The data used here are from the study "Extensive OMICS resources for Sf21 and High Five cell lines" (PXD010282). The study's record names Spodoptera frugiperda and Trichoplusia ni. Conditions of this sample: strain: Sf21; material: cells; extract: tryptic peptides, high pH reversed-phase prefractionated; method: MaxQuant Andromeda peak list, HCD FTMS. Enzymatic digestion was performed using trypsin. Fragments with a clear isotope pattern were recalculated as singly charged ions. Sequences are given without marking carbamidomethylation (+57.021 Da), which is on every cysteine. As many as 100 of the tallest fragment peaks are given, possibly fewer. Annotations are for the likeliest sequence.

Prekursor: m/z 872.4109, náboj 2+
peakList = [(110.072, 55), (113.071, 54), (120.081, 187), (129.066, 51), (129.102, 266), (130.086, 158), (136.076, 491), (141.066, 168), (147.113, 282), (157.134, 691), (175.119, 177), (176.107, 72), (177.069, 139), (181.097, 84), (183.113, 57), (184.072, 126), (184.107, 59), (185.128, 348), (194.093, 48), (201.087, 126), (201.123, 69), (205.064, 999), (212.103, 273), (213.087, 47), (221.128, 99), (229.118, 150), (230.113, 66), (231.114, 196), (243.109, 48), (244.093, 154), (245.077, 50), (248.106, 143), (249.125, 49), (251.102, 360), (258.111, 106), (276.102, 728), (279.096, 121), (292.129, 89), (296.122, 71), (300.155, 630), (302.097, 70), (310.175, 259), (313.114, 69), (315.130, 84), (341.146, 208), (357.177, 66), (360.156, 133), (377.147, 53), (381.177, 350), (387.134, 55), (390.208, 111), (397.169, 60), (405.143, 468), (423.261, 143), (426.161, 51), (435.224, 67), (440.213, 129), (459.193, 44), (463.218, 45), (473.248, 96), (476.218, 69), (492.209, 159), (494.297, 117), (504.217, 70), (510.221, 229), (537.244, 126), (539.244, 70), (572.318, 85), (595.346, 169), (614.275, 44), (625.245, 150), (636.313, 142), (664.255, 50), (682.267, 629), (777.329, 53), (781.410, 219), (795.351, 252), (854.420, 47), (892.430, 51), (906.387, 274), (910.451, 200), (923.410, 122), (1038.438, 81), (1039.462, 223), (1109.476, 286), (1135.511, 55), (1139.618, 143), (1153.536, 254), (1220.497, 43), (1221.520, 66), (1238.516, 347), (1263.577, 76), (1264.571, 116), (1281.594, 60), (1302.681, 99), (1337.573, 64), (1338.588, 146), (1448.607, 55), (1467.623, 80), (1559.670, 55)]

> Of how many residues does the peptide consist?
Number of residues: 15.

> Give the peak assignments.
147.113 [y1 +K], 310.175 [y2 +Y], 423.261 [y3 +L], 494.297 [y4 +A], 595.346 [y5 +T], 781.410 [y7 +GE], 910.451 [y8 +E], 1153.536 [y10 +NE], 1281.594 [y11 +Q], 185.128 [b2 +AI], 300.155 [b3 +D], 463.218 [b4 +Y], 129.102 [y1-H2O], 130.086 [y1-NH3], 1263.577 [y11-H2O], 1264.571 [y11-NH3], 157.134 [a2], 435.224 [a4], 136.076 [Y immonium]

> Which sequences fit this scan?
AIDYQNEEGETALYK
Estimated probability: 99%
Next best: none found

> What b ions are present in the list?
b2, b3 and b4.

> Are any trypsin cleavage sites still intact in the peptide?
Zero.

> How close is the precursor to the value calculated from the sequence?
Theory gives m/z 872.4072; the error is then +4.2 ppm.

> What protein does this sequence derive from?
Transient receptor potential channel pyrexia isoform X1 (LOC118277466, A0A9R0DGQ1, Spodoptera frugiperda), residues 481 to 495; it is shared, with other genes numbering 2.